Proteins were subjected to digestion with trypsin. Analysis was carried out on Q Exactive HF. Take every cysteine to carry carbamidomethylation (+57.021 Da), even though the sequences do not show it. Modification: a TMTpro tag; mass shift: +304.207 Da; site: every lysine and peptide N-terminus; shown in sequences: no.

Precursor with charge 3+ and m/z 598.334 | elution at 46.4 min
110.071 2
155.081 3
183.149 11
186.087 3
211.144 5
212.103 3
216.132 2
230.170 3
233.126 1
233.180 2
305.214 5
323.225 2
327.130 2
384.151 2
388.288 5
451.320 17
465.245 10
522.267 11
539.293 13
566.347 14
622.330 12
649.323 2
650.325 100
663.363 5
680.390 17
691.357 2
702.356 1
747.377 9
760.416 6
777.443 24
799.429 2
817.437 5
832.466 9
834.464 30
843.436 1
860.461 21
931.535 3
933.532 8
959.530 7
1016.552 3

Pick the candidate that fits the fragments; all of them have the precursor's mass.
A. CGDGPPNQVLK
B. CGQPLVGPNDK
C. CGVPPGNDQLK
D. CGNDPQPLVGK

Best fit: B

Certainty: high, 99%
Fragment matches:
155.08 → int(GP)
183.15 → int(PL-CO)
186.09 → int(GQ)
211.14 → int(PL)
212.10 → int(PN)
305.21 → cleaved tag
327.13 → int(PND)
384.15 → int(GPND)
451.32 → y1
465.25 → b1
522.27 → b2
566.35 → y2
622.33 → a3
650.33 → b3
663.36 → y3-NH3
680.39 → y3
747.38 → b4
760.42 → y4-NH3
777.44 → y4
817.44 → y5-NH3
832.47 → a5
834.46 → y5
843.44 → b5-NH3
860.46 → b5
931.54 → a6
933.53 → y6
959.53 → b6
1016.55 → b7